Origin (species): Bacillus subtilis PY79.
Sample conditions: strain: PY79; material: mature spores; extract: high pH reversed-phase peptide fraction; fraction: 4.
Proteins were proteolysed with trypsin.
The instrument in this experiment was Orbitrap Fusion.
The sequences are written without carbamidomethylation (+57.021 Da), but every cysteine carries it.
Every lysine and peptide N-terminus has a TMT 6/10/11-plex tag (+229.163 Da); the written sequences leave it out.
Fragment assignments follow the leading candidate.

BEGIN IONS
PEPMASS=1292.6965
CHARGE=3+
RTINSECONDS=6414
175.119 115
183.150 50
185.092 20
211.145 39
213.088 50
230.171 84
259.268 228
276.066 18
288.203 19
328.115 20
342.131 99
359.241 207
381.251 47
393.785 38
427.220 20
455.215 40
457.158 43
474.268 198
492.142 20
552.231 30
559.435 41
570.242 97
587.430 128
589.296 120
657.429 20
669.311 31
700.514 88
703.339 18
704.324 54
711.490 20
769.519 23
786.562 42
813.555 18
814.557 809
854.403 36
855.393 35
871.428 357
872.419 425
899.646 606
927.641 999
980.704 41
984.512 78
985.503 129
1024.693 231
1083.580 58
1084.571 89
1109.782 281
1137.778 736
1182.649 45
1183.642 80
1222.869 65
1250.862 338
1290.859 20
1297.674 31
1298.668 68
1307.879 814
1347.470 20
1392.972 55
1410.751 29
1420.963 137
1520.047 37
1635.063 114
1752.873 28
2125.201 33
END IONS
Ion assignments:
y1 +R	175.119
y2 +I	288.203
y3 +A	359.241
y4 +D	474.268
y5 +D	589.296
y6 +N	703.339
y8 +PA	871.428
y9 +I	984.512
y10 +V	1083.580
y11 +V	1182.649
y12 +D	1297.674
y13 +I	1410.751
b1 +K	587.430
b2 +L	700.514
b3 +N	814.557
b4 +I	927.641
b5 +P	1024.693
b6 +I	1137.778
b7 +I	1250.862
b8 +G	1307.879
b9 +I	1420.963
b10 +V	1520.047
b11 +D	1635.063
b15	2125.201
y8-NH3	854.403
b8-NH3	1290.859
a1	559.435
a3	786.562
a4	899.646
a6	1109.782
a7	1222.869
a9	1392.972
IP-CO internal	183.150
DP-CO internal	185.092
IP internal	211.145
DP internal	213.088
CD internal	276.066
DPD internal	328.115
PDE internal	342.131
PIIG internal	381.251
PDEI internal	455.215
DPDE internal	457.158
PDEID internal	570.242
PDEIDV internal	669.311
whole tag	230.171
Leading candidate: KLNIPIIGIVDTNCDPDEIDVVIPANDDAIR, probability 99%
PTMs: only the fixed ones | Chemical formula: C164[13C]8H285N41[15N]2O55S | Error: -2.0 ppm | Explained intensity: 84% | Bond coverage: 24 of 30 | Protein match: Small ribosomal subunit protein uS2 (rpsB, P21464) | Protein positions: 178-208 | Neutral mass: 3875.068 Da